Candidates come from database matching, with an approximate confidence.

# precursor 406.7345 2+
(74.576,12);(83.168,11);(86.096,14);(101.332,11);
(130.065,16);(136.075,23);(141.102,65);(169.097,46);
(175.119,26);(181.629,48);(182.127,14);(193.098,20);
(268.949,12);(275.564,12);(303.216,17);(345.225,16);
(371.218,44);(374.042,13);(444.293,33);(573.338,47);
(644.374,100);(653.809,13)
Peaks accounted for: immonium L/I (86.096) | a2 (141.102) | b2 (169.097) | y1 (175.119) | y3 (345.225) | y7 2+ (371.218) | y4 (444.293) | y5 (573.338) | y6 (644.374)
Peptide call: APAEVLGR
ID confidence: 99%
Molecular formula: C35H61N11O11; Calculated monoisotopic mass: 811.4552 Da; Precursor mass error: -0.9 ppm; Backbone bonds with an ion: 6 of 7; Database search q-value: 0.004; Measured neutral mass: 811.454 Da

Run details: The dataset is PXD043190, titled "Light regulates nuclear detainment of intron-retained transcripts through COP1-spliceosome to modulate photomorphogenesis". The sample was taken from Arabidopsis thaliana. Sample details: genotype: DCS1 overexpression (YFP tag); treatment: immunoprecipitation bait DCS1 (YFP tag). For digestion, trypsin was used. Recorded with HCD fragmentation (instrument: Orbitrap Fusion).